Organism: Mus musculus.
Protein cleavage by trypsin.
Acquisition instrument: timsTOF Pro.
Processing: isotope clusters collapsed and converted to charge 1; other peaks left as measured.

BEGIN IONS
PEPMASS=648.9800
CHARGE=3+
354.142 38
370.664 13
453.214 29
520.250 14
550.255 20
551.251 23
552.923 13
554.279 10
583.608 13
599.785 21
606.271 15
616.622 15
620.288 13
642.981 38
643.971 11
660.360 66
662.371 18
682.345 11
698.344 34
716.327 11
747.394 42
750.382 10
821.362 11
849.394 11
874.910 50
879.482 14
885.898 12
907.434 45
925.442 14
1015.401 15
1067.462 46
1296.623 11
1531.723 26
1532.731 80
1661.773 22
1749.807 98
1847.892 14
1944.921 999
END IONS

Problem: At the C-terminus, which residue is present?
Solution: The residue is arginine (R).

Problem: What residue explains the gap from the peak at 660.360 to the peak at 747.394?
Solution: The residue mass of serine (S) is 87.032, which matches the gap of 87.034.

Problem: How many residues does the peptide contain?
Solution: The peptide has 17 residues.

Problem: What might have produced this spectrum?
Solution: PVSEHVTKC[+57.0215]C[+57.0215]SGSLVER (prob. 99%)

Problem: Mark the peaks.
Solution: 354.142 is SEH internal, 550.255 is b5, 583.608 is y15^3+, 642.981 is prec-H2O^3+, 660.360 is y6, 698.344 is y12^2+, 747.394 is y7, 750.382 is b7, 874.910 is y15^2+, 885.898 is b16^2+, 907.434 is y8, 1067.462 is y9, 1296.623 is y11, 1532.731 is y13, 1661.773 is y14, 1847.892 is y16, 1944.921 is prec